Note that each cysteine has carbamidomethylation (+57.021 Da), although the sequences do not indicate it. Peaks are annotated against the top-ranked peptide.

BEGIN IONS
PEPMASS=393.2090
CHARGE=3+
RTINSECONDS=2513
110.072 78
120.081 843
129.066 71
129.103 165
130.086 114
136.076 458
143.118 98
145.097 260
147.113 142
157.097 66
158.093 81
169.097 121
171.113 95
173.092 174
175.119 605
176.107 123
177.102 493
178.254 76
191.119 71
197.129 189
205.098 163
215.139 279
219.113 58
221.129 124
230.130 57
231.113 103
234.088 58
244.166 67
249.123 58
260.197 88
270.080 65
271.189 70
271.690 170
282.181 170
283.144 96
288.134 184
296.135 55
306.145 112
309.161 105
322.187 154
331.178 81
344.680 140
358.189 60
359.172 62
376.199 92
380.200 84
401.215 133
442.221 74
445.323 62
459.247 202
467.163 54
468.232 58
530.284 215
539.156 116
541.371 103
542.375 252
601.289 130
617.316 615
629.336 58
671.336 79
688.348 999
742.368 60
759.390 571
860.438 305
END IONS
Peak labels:
175.12 → y1 +R
322.19 → y2 +F
459.25 → y3 +H
530.28 → y4 +A
617.32 → y5 +S
309.16 → y5 2+
688.35 → y6 +A
344.68 → y6 2+
759.39 → y7 +A
380.20 → y7 2+
860.44 → y8 +T
171.11 → b2 +LG
158.09 → y1-NH3
442.22 → y3-NH3
742.37 → y7-NH3
401.22 → b4-H2O
143.12 → a2
145.10 → int(TA-CO)
173.09 → int(TA)
177.10 → int(GF-CO)
205.10 → int(GF)
221.13 → int(FT-CO)
231.11 → int(FT-H2O)
249.12 → int(FT)
288.13 → int(GFT-H2O)
296.14 → int(SAH)
306.15 → int(GFT)
110.07 → imm(H)
120.08 → imm(F)
Ranked matches:
#1 LGFTAASAHFR [almost certain, 99%]
Chemical formula: C54H80N16O14
Monoisotopic mass: 1176.6040 Da
Explained intensity: 64%
Measured neutral mass: 1176.605 Da
Residues the ladder does not order: L1-G2

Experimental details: Organism of origin: Moorella thermoacetica ATCC 39073. Experimental condition: strain: ATCC 39073. The protein sample was treated with trypsin for digestion. Precursors were fragmented using HCD; instrument: Orbitrap Fusion Lumos.